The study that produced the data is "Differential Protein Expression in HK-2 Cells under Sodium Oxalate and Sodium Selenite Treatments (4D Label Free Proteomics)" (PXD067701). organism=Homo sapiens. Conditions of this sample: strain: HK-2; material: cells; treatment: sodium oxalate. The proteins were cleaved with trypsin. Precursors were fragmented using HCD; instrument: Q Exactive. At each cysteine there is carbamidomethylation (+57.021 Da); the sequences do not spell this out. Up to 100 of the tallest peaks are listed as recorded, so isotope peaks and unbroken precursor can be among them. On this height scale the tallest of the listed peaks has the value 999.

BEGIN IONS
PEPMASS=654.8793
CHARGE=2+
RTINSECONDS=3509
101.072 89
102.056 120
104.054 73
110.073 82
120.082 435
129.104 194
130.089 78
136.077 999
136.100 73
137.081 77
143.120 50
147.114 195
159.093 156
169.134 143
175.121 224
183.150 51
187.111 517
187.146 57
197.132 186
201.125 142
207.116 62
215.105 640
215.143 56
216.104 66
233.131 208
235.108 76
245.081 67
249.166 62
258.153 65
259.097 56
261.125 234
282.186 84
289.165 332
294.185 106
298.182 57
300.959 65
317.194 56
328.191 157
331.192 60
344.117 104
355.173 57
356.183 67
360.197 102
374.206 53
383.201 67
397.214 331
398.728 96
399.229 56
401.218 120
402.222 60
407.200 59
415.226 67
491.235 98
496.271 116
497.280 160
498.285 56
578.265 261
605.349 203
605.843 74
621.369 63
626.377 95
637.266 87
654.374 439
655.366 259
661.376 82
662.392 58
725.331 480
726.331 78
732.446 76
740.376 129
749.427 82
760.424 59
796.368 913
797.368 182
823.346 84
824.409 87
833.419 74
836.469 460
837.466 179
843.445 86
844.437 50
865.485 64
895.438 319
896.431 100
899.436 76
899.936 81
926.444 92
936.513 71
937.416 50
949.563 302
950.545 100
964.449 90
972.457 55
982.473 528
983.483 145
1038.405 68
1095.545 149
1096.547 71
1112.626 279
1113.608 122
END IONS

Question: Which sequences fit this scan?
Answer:
- VPYISQAYVIR, 0.99

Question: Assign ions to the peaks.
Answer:
175.12	y1
621.37	y5
749.43	y6
836.47	y7
949.56	y8
1112.63	y9
605.35	y10^2
197.13	b2
360.20	b3
169.13	a2
101.07	Imm-Q
136.08	Imm-Y
137.08	Imm-Y iso1
837.47	y7 iso1

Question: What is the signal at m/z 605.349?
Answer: Assignment for m/z 605.349: y10^2, i.e. the last 10 residues (PYISQAYVIR), charge 2+.